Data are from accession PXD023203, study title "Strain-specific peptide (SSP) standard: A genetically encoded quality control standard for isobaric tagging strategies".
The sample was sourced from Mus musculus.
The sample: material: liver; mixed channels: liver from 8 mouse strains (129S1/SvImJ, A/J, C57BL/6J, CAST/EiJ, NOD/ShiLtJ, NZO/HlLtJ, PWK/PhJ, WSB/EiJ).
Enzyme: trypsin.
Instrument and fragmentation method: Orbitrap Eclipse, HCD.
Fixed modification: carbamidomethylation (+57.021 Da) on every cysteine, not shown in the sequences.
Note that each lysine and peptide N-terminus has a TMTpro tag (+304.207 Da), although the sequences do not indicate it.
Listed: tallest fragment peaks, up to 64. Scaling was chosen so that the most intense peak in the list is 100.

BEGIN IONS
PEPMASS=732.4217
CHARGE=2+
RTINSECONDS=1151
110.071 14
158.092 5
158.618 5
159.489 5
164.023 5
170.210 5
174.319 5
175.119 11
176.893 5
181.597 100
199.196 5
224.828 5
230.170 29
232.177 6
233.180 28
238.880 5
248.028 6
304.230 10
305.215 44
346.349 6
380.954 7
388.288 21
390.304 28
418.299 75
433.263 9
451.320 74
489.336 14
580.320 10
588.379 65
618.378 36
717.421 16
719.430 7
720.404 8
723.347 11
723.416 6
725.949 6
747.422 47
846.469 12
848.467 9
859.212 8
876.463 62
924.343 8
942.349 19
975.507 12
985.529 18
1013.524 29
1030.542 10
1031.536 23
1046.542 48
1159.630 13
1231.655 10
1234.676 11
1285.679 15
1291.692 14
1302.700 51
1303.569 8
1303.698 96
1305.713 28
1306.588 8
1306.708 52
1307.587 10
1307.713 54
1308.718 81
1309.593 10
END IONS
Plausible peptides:
#1 LAEEEHK [firm]
Modifications: only the fixed ones; Elemental formula: C52[13C]14H108N12[15N]4O20; Calculated mass: 1462.8277 Da; Precursor error: +0.8 ppm; Bonds covered: 6 of 6; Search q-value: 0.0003; Measured neutral mass: 1462.829 Da
Fragment ions: y1 at 451.320 | y2 at 588.379 | y3 at 717.421 | y4 at 846.469 | y5 at 975.507 | y6 at 1046.542 | b1 at 418.299 | b2 at 489.336 | b3 at 618.378 | b4 at 747.422 | b5 at 876.463 | b6 at 1013.524 | a1 at 390.304 | a4 at 719.430 | a5 at 848.467 | a6 at 985.529 | prec-18(2+) at 723.416 | Imm-H at 110.071 | tag ion at 305.215